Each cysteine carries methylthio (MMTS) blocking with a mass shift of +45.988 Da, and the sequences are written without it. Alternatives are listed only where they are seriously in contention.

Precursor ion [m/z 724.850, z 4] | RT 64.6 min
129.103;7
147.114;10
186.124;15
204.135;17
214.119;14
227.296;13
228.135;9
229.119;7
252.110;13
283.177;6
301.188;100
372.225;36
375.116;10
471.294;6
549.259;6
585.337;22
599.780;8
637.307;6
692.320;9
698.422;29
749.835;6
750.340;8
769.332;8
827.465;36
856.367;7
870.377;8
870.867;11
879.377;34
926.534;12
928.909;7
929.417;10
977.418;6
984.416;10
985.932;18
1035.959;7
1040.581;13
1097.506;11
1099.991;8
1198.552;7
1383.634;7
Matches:
1) NHKEEMSQLTGQN(deam)SGDVNVEINVAPGK (good, 95%)
Elemental formula: C119H194N36O46S; Monoisotopic mass: 2895.3669 Da; Matched intensity: 95%; Cleavages seen: 19 of 26; Protein match: Keratin, type I cytoskeletal 9 (KRT9, P35527); Protein's organism: Homo sapiens
Fragment matches: [(129.10, "y1-H2O+"), (147.11, "y1+"), (186.12, "y2-H2O+"), (204.14, "y2+"), (214.12, "int(VN)"), (228.14, "int(IN)"), (229.12, "int(VE)"), (252.11, "b2+"), (283.18, "y3-H2O+"), (301.19, "y3+"), (372.23, "y4+"), (375.12, "int(N(deam)SGD)"), (471.29, "y5+"), (549.26, "b9++"), (585.34, "y6+"), (599.78, "b10++"), (692.32, "b12++"), (698.42, "y7+"), (749.84, "b13++"), (750.34, "b13++ isotope"), (769.33, "b6+"), (827.47, "y8+"), (856.37, "b7+"), (870.38, "b16-H2O++"), (870.87, "b16-NH3++"), (879.38, "b16++"), (926.53, "y9+"), (928.91, "b17++"), (929.42, "b17++ isotope"), (977.42, "b18-NH3++"), (984.42, "b8+"), (985.93, "b18++"), (1040.58, "y10+"), (1097.51, "b9+"), (1099.99, "b20++"), (1198.55, "b10+"), (1383.63, "b12+")]

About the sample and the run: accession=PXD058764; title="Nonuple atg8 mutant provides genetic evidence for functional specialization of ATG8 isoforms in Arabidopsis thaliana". The sample was prepared from Arabidopsis thaliana. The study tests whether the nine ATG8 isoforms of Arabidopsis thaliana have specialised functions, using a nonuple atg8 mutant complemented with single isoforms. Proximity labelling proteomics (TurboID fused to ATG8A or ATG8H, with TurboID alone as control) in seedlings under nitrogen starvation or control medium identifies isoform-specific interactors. Recorded for this sample: strain: Col-0; material: seedlings, 7-day-old; extract: streptavidin pull-down of biotinylated proteins, on-bead trypsin digest. The protein sample was treated with trypsin for digestion. How were the spectra acquired? On Orbitrap Exploris 480, using HCD.